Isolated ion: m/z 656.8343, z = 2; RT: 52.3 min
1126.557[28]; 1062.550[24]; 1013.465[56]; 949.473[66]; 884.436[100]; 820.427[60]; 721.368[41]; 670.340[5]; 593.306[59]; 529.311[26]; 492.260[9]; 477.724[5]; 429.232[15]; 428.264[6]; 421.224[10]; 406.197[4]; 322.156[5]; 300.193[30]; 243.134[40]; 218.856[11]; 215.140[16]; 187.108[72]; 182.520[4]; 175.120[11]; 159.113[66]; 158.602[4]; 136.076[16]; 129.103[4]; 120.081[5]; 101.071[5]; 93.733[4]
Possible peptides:
#1 SVLEYQTAVM(+15.99)R: secure
PTMs: oxidation on M10; Chemical formula: C56H93N15O19S; Mass error: +3.6 ppm; Share of listed intensity explained: 84%; Bond coverage: 9 of 10; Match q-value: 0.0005; Source protein: Coatomer subunit beta' (COPB2, P35606); Species: Homo sapiens; Neutral mass: 1311.654 Da; Order not shown by the fragments: S1-V2
Peak identities: y_1 (175.120), y_2 (322.156), y_3 (421.224), y_4 (492.260), y_5 (593.306), y_6 (721.368), y_7 (884.436), y_8 (1013.465), y_9 (1126.557), b_2 (187.108), b_3 (300.193), b_4 (429.232), y_4-CH4SO (428.264), y_5-CH4SO (529.311), y_8-CH4SO (949.473), a_2 (159.113), int LE-CO (215.140), int LE (243.134), int LEY (406.197), immonium Q (101.071), immonium Y (136.076)

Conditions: The sample analysed here came from Homo sapiens. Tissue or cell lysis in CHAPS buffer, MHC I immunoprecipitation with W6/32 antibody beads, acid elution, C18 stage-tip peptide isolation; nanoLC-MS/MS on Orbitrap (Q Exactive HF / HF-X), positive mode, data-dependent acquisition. Conditions of this sample: extract: MHC class I immunoprecipitated peptides. No digest: the peptides were measured without adding a protease.